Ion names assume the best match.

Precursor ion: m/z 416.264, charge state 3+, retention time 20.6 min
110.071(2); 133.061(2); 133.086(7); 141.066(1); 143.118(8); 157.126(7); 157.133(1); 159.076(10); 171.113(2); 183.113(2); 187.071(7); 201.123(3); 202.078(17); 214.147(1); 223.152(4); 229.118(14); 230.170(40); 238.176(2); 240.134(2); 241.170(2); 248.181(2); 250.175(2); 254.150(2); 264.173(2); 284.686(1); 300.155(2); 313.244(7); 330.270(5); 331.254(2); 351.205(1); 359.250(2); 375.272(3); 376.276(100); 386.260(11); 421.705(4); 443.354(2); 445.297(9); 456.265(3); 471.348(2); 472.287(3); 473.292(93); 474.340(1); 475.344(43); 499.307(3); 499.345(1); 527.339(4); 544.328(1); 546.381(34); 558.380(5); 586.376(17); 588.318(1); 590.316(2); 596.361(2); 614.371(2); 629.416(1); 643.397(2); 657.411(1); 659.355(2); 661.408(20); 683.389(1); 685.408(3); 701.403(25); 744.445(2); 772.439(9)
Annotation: y1+ (376.28), y2+ (475.34), y2++ (238.18), y3+ (546.38), y4+ (661.41), b2+ (473.29), b3+ (586.38), b4+ (701.40), b4++ (351.21), b5+ (772.44), y1-NH3+ (359.25), y4-H2O+ (643.40), b2-NH3+ (456.27), b3-H2O++ (284.69), b4-H2O+ (683.39), a2+ (445.30), a3+ (558.38), a5+ (744.45), internal AV-CO (143.12), internal DA-CO (159.08), internal AV (171.11), internal DA (187.07), internal LD-CO (201.12), internal LD (229.12), internal LDA (300.16), internal K[TMT6plex]L-CO (443.35), internal K[TMT6plex]L (471.35), internal K[TMT6plex]LDA (657.41), tag ion (230.17)
Peptide: DK[TMT6plex]LDAVK[TMT6plex] (95%)
Monoisotopic mass: 1245.7698 Da
Explained intensity: 80%
Backbone bonds with an ion: 5 of 6
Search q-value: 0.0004
Precursor neutral mass: 1245.770 Da
Residues the ladder does not order: D1-K2

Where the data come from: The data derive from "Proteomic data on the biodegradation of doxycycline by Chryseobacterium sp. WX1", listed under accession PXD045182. Biological source: Chryseobacterium sp. P567. The sample: strain: WX1; material: cells; time: 24 h; medium: doxycycline degradation medium. The proteins underwent trypsin digestion. Instrument = Orbitrap Exploris 480; fragmentation = HCD.